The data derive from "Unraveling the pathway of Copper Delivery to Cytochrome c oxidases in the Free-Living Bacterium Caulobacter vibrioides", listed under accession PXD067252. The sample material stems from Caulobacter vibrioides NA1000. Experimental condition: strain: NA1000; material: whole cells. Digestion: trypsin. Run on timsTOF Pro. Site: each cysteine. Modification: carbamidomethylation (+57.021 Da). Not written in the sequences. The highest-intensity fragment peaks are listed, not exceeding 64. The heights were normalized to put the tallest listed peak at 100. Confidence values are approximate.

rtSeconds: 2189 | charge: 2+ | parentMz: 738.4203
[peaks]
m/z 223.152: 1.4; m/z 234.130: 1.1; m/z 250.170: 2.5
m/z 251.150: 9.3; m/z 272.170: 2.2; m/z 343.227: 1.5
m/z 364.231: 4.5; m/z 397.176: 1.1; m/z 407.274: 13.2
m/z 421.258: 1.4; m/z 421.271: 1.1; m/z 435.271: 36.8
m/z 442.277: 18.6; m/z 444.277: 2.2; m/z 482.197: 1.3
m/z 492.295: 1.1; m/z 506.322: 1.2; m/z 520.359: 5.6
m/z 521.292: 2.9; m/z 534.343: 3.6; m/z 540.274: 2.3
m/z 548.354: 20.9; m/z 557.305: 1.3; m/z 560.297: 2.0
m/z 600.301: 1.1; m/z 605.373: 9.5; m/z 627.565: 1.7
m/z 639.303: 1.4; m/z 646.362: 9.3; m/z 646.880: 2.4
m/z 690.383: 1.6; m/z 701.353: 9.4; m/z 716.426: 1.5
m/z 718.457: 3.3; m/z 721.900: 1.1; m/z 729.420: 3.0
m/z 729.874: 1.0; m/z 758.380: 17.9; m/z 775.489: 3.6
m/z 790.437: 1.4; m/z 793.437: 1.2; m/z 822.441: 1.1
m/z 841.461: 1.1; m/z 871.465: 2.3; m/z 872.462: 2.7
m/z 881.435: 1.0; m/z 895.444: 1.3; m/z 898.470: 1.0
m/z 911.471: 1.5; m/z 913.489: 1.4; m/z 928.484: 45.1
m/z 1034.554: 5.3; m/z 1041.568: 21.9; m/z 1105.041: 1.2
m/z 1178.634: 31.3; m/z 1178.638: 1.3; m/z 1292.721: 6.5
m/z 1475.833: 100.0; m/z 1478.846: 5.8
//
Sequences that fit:
1. AILHIGIGGSDLGPR (0.99)
Formula: C65H110N20O19 | Bond coverage: 10 of 14 | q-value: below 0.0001 | Protein: Glucose-6-phosphate isomerase (pgi, B8GY92) | Location: 144-158 | Protein's organism: Caulobacter vibrioides | Neutral mass: 1474.826 Da
Fragment ions: LH internal at 251.150; y2 at 272.170; a4 at 407.274; LHIG internal at 421.258; b4 at 435.271; y4 at 442.277; a5 at 520.359; y11^2 at 521.292; y5-NH3 at 540.274; b5 at 548.354; y5 at 557.305; b6 at 605.373; y13^2 at 646.362; y7 at 701.353; b7 at 718.457; precursor-H2O^2 at 729.420; y8 at 758.380; b8 at 775.489; y9 at 871.465; y10-NH3 at 911.471; y10 at 928.484; b11 at 1034.554; y11 at 1041.568; y12 at 1178.634; precursor at 1475.833